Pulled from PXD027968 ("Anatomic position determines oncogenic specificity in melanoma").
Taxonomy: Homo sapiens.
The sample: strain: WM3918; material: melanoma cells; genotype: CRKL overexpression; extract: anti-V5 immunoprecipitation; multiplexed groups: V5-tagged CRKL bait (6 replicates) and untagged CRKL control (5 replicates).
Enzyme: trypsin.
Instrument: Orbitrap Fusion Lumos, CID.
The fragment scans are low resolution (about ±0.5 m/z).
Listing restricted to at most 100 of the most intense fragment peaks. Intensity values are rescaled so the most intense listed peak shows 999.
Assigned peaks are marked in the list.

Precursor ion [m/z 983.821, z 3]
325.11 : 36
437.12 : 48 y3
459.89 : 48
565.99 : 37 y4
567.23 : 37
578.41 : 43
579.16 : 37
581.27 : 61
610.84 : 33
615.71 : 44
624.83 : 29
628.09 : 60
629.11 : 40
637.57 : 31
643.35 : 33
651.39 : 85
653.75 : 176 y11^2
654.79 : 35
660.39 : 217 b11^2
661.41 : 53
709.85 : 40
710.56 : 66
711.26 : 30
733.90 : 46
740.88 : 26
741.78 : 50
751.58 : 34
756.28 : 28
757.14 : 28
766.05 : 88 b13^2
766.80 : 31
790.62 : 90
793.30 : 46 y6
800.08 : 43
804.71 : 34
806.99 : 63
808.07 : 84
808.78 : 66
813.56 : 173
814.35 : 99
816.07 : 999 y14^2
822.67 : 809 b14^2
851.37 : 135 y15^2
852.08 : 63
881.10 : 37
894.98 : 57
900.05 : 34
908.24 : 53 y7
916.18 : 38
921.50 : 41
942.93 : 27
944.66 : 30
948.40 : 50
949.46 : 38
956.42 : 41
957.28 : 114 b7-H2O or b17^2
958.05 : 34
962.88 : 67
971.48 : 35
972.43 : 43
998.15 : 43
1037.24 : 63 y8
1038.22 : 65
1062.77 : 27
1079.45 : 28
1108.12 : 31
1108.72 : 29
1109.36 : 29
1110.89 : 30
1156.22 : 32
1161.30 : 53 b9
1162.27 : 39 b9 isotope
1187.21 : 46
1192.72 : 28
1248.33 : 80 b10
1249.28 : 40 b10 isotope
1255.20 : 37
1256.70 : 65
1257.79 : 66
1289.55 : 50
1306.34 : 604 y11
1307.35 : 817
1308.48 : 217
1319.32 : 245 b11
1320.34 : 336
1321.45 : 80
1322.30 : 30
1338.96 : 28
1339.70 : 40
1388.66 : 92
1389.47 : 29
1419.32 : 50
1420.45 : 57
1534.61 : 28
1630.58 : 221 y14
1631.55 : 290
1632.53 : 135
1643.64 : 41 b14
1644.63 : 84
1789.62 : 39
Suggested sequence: (tmt)-YPSPPM(ox)GSVSAPNLPTAEDNLEYVR, probability 99%
Mods: a TMT 6/10/11-plex tag on the N-terminus and oxidation on M6
Molecular formula: C127[13C]4H202N31[15N]O43S
Calculated mass: 2948.4429 Da
Backbone bonds with an ion: 10 of 24
From protein: Crk-like protein (CRKL, P46109)
Location: 105-129
Species: Homo sapiens
Measured neutral mass: 2948.441 Da
Order not fixed by the main ion series: Y1-V9, P12-N13, P15-A17, N20-L21, Y23-R25